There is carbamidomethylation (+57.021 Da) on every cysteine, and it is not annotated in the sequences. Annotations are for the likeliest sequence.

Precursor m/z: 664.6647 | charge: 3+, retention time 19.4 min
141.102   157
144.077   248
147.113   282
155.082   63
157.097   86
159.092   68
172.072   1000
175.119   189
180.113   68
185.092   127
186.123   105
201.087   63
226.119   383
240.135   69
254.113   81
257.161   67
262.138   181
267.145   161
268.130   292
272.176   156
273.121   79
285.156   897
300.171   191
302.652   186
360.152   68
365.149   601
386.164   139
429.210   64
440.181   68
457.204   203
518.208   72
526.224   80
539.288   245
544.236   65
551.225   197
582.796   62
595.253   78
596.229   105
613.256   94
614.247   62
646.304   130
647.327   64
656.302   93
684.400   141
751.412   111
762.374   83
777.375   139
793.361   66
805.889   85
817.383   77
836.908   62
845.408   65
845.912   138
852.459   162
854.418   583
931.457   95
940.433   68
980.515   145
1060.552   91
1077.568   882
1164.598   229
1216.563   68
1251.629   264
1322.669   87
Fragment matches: {"144.077": "a2+", "147.113": "y1+", "155.082": "PG internal", "157.097": "PS-CO internal", "172.072": "b2+", "185.092": "PS internal", "226.119": "PGA internal", "257.161": "a3+", "267.145": "b3-H2O+", "268.130": "b3-NH3+", "273.121": "SNA internal", "285.156": "b3+", "360.152": "SSNA internal", "386.164": "PSSN internal", "457.204": "PSSNA internal", "539.288": "y10++", "544.236": "PSSNAS internal", "751.412": "y6+", "762.374": "y15++", "805.889": "y16++", "845.408": "y17-H2O++", "845.912": "y17-NH3++", "852.459": "y7+", "854.418": "y17++", "980.515": "y9+", "1060.552": "y10-NH3+", "1077.568": "y10+", "1164.598": "y11+", "1251.629": "y12+", "1322.669": "y13+"}
Leading candidate: NGLPSSNASSPGATSNQFKK
Match confidence: very strong
Mods: none
Formula: C83H134N26O31
Monoisotopic mass: 1990.9708 Da
Mass error: +0.7 ppm
Matched intensity: 65%
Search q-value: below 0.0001
Protein: Leucine rich repeat (EmuJ_000988700, A0A068YC90)
Protein positions: 427-446

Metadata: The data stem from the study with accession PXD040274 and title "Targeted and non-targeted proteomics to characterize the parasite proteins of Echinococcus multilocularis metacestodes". The sample comes from Echinococcus multilocularis. The study characterises the proteome of in vitro grown Echinococcus multilocularis metacestodes, comparing vesicle tissue, vesicle fluid and conditioned culture medium, plus vesicle fluid from infected mice, and uses targeted proteomics to follow uptake of HA-tagged antigen B subunits. The sample: material: metacestode vesicle tissue; method: nanoLC C18, Q Exactive, data-dependent label-free. The protein sample was treated with trypsin for digestion. Fragmentation method: HCD.